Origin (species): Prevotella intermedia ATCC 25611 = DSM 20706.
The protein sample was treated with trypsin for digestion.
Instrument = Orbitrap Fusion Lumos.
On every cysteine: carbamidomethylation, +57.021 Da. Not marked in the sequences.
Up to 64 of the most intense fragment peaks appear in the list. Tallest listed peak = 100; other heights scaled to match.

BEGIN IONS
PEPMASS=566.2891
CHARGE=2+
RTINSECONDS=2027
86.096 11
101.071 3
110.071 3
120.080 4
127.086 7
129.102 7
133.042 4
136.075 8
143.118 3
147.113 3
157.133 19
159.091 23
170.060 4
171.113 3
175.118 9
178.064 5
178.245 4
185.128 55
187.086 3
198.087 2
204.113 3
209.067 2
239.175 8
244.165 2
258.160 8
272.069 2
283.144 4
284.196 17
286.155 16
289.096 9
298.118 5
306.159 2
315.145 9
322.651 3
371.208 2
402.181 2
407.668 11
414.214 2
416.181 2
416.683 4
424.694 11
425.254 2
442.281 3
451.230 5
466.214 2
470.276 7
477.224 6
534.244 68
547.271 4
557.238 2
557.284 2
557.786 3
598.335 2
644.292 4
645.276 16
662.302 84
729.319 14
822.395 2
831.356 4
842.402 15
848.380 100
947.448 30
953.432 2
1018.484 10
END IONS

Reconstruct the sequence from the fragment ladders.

Precursor m/z = 566.2891, charge = 2+, neutral mass = 1130.564 Da.

The y series goes from the C-terminus, and its starting value is water plus a proton (19.018):
y1 175.118: +156.100 = R
y2 306.159: +131.041 = M
y4 477.224: +171.065 = perhaps G + N (order unknown)
y5 534.244: +57.020 = G
y6 662.302: +128.058 = Q
y7 848.380: +186.078 = W
y8 947.448: +99.068 = V
y9 1018.484: +71.036 = A
Remainder from the last y ion to MH+: 113.09 = L/I

b series, N-terminal residue first, counted from a proton (1.007):
b2 185.128: +184.121 = perhaps A + L/I (order unknown)
b3 284.196: +99.068 = V
b4 470.276: +186.080 = W
b5 598.335: +128.059 = Q

What the steps support is LAVWQG<171.065>MR; they leave the rest open. Any L could be I.

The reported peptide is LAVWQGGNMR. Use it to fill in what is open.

GN weighs 171.064, for the gap of 171.065.
Total: 1130.565 Da calculated, 1130.564 Da from the precursor.

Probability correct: 0.99
Annotation: 86.10 is immonium L/I | 101.07 is immonium Q | 143.12 is AV-CO internal | 157.13 is a2 | 159.09 is immonium W | 171.11 is AV internal | 175.12 is y1 | 185.13 is b2 | 258.16 is VW-CO internal | 284.20 is b3 | 286.16 is VW internal | 306.16 is y2 | 315.15 is WQ internal | 414.21 is VWQ internal | 416.18 is y7-NH3(2+) | 424.69 is y7(2+) | 442.28 is a4 | 470.28 is b4 | 477.22 is y4 | 534.24 is y5 | 557.28 is parent-H2O(2+) | 598.34 is b5 | 645.28 is y6-NH3 | 662.30 is y6 | 831.36 is y7-NH3 | 848.38 is y7 | 947.45 is y8 | 1018.48 is y9
Probable co-eluting peptide: CQIYDFER, 2+, precursor 565.75. Ions: 289.10 is b2 | 402.18 is b3 | 451.23 is y3 | 729.32 is y5 | 842.40 is y6